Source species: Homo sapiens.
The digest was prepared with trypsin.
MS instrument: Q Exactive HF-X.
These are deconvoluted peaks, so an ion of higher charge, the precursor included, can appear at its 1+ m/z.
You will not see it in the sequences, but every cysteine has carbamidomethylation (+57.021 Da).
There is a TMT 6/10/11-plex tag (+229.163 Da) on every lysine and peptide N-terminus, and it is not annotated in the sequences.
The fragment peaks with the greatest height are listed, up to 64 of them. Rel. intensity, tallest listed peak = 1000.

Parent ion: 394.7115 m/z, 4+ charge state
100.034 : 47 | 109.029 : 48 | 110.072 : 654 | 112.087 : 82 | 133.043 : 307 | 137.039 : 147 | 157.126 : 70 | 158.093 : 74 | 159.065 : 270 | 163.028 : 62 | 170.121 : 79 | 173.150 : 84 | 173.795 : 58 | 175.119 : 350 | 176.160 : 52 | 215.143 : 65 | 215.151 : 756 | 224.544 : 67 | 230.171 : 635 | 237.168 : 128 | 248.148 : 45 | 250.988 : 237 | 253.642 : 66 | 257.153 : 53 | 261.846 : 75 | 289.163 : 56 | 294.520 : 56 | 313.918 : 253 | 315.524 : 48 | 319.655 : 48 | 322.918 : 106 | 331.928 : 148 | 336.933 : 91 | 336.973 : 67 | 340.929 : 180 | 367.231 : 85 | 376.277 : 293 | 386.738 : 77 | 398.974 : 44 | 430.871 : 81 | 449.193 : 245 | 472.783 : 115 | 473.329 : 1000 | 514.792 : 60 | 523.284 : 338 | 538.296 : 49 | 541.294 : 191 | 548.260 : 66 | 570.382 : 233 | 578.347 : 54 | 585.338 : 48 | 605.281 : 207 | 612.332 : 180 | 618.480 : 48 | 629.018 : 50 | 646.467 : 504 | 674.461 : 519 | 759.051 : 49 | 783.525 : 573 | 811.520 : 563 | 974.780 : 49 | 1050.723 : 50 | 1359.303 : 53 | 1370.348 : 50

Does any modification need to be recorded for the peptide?
No, none to report.

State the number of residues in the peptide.
Number of residues: 9.

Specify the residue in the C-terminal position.
Arginine, written R.

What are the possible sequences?
SKHCGVCNR (high, 99%)

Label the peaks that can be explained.
110.072 imm. H, 112.087 imm. R-NH3, 133.043 imm. C(cam), 158.093 y1-NH3, 175.119 y1, 230.171 tag ion, 289.163 y2, 449.193 y3, 514.792 b5 2+, 548.260 y4, 605.281 y5, 646.467 a2, 674.461 b2, 783.525 a3, 811.520 b3

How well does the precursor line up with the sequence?
Error -0.4 ppm vs. calculated m/z 394.7117.